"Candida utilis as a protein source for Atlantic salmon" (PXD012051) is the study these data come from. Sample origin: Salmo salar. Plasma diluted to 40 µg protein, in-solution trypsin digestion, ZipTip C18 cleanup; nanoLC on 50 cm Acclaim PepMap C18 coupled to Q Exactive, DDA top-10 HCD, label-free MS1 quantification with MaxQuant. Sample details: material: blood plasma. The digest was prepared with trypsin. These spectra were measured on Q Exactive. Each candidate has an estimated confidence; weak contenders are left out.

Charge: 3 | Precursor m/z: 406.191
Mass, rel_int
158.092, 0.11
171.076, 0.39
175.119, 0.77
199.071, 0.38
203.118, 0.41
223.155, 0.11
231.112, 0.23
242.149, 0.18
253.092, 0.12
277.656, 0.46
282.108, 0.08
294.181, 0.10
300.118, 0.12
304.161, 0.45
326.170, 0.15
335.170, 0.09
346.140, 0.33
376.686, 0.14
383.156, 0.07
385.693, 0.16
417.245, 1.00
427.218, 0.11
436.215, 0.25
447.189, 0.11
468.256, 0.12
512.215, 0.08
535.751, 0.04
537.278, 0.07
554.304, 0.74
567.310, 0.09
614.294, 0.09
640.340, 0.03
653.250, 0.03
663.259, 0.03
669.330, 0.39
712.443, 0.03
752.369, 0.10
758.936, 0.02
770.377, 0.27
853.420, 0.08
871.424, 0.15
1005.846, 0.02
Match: (+26)-FGDTTDHIER, 90%
Modified residues: an acetaldehyde adduct on the N-terminus
Backbone bonds with an ion: 8 of 9
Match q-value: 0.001
Source protein: Hemopexin (hpxa, A0A1S3PQV6)
Residues: 247-256
Stretches of unproven order: F1-G2
Peak assignments: 158.092 y1-NH3, 175.119 y1, 203.118 a2, 231.112 b2, 253.092 DH internal, 277.656 y4^2, 304.161 y2, 335.170 y5^2, 346.140 b3, 376.686 y6-H2O^2, 385.693 y6^2, 417.245 y3, 436.215 y7^2, 447.189 b4, 537.278 y4-NH3, 554.304 y4, 663.259 b6, 669.330 y5, 752.369 y6-H2O, 770.377 y6, 853.420 y7-H2O, 871.424 y7